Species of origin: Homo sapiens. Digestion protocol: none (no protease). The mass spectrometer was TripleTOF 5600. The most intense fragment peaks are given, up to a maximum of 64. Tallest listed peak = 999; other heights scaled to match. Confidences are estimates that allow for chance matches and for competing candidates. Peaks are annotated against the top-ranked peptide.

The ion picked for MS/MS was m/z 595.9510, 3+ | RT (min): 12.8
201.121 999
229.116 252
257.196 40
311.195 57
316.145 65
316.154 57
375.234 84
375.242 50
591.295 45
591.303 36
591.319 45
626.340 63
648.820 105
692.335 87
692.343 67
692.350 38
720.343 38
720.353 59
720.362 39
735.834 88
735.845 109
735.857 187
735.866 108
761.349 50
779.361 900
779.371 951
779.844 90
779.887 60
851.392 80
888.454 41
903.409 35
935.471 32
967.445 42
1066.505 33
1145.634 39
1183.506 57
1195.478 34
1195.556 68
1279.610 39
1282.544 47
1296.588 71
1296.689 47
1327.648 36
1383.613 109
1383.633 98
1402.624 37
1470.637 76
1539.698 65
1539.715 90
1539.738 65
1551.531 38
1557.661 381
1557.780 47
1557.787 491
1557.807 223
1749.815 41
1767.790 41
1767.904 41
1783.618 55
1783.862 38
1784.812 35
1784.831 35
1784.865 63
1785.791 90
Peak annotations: 201.121 [a2] | 229.116 [b2] | 316.154 [b3] | 375.234 [y3] | 591.303 [y5] | 648.820 [y11^2+] | 692.335 [y12^2+] | 720.353 [y6] | 735.845 [y13^2+] | 779.361 [y14^2+] | 851.392 [y7] | 935.471 [b9] | 1066.505 [b10] | 1195.556 [b11] | 1279.610 [y11-NH3] | 1282.544 [b12] | 1296.588 [y11] | 1383.633 [y12] | 1470.637 [y13] | 1539.715 [y14-H2O] | 1557.661 [y14]
Top hit: DISSSTSRTMESESLR
Match probability: 0.99
Modified residues: none; Precursor mass error: +5.7 ppm; Bond coverage: 9 of 15; Protein's organism: Homo sapiens; Observed mass: 1784.831 Da; Order not fixed by the main ion series: D1-I2, T6-T9, S14-R16